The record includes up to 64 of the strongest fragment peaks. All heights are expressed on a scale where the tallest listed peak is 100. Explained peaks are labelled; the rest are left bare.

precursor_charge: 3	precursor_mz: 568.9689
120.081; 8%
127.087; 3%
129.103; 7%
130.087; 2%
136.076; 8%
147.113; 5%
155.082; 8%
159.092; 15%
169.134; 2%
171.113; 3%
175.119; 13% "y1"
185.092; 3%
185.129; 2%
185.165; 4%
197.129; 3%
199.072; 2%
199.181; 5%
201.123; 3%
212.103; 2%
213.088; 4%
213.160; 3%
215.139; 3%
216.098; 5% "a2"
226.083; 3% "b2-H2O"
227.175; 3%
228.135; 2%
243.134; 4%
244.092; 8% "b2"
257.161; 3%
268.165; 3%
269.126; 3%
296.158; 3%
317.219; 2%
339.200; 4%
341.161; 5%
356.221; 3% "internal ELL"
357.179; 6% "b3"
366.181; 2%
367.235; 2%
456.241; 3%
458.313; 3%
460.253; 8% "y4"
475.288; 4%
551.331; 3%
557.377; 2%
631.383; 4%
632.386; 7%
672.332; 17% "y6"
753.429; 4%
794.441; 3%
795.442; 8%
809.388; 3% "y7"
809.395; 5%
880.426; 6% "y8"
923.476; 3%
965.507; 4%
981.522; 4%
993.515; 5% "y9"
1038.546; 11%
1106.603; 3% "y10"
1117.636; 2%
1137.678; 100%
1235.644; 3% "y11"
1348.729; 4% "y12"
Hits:
1. NELLELLAHPDSPTR [almost certain, 99%]
Calculated mass: 1703.8842 Da
Intensity explained: 22%
Backbone bonds with an ion: 10 of 14
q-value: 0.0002
Taxon: Streptomyces rimosus
Neutral mass: 1703.885 Da

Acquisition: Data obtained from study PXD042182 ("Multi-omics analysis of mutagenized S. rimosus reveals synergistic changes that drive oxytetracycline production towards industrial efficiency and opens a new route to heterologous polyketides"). Organism(s): Streptomyces rimosus subsp. rimosus. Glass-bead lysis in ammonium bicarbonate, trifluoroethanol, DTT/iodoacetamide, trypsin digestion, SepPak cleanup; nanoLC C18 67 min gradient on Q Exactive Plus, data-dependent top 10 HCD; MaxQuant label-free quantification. Sample details: material: cells. Enzyme: trypsin. Note that fragments of known charge are reported as if singly charged.